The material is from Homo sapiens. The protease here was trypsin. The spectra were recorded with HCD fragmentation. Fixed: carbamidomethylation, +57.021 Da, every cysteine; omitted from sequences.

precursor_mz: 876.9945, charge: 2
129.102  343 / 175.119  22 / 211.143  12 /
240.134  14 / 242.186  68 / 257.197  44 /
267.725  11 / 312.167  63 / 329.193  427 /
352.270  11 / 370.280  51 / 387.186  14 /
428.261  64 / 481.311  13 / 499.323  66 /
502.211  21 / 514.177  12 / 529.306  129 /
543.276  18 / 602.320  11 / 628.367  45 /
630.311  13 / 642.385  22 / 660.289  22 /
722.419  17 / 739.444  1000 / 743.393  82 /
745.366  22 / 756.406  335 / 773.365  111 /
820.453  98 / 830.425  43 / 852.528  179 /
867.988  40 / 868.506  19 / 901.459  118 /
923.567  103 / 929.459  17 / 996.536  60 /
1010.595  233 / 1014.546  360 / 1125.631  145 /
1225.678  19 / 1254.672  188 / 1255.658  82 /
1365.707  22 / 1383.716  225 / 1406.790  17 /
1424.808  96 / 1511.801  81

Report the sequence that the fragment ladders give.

The precursor is at m/z 876.9945, its charge is 2+, and its neutral mass is 1751.974 Da.

The y ions, taken from the C-terminus, build up from water plus a proton (19.018):
y1 175.119: +156.101 = R
y3 329.193: +154.074 = a mass that would fit G + P
y4 428.261: +99.068 = V
y5 529.306: +101.045 = T
y7 739.444: +210.138 = a mass that would fit L/I + P
y8 852.528: +113.084 = L/I
y9 923.567: +71.039 = A
y10 1010.595: +87.028 = S
y11 1125.631: +115.036 = D
y12 1254.672: +129.041 = E
y13 1383.716: +129.044 = E
y14 1511.801: +128.085 = K
Subtract the last y ion from the whole peptide (MH+): 241.18 = a mass that would fit K + L/I

For the b series, read from the N-terminus and start from a proton (1.007):
b2 242.186: +241.179 = a mass that would fit K + L/I
b3 370.280: +128.094 = K
b4 499.323: +129.043 = E
b5 628.367: +129.044 = E
b6 743.393: +115.026 = D
b7 830.425: +87.032 = S
b8 901.459: +71.034 = A
b9 1014.546: +113.087 = L/I
b? 1424.808: +410.262 = residues not identified by this step
MH+ less water exceeds the last b ion by 310.16, corresponding to residues not identified by this step

So far the sequence reads <241.179>KEEDSAL<210.138>TV<154.074>R, with masses in place of the unread parts. I and L are not distinguished.

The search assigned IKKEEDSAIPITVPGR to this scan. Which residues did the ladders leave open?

- IK: calculated 241.179, observed 241.179
- PI: calculated 210.137, observed 210.138
- PG: calculated 154.074, observed 154.074
The whole peptide comes to 1751.978 Da, against 1751.974 measured.

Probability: 99%
Fragment annotation: 739.444 is y7 | 329.193 is y3 | 1014.546 is b9 | 756.406 is y14^2+ | 1010.595 is y10 | 1383.716 is y13 | 1254.672 is y12 | 852.528 is y8 | 1125.631 is y11 | 529.306 is y5 | 901.459 is b8 | 923.567 is y9 | 820.453 is y15^2+ | 1424.808 is b13 | 743.393 is b6 | 1511.801 is y14 | 242.186 is b2 | 499.323 is b4 | 428.261 is y4 | 312.167 is y3-NH3 | 996.536 is b9-H2O | 370.280 is b3 | 628.367 is b5 | 257.197 is int. KK | 830.425 is b7 | 867.988 is prec-H2O^2+ | 175.119 is y1 | 1365.707 is y13-H2O | 502.211 is int. KEED | 722.419 is y7-NH3 | 1406.790 is b13-H2O | 387.186 is int. KEE | 481.311 is b4-H2O | 211.143 is int. IP | 352.270 is b3-H2O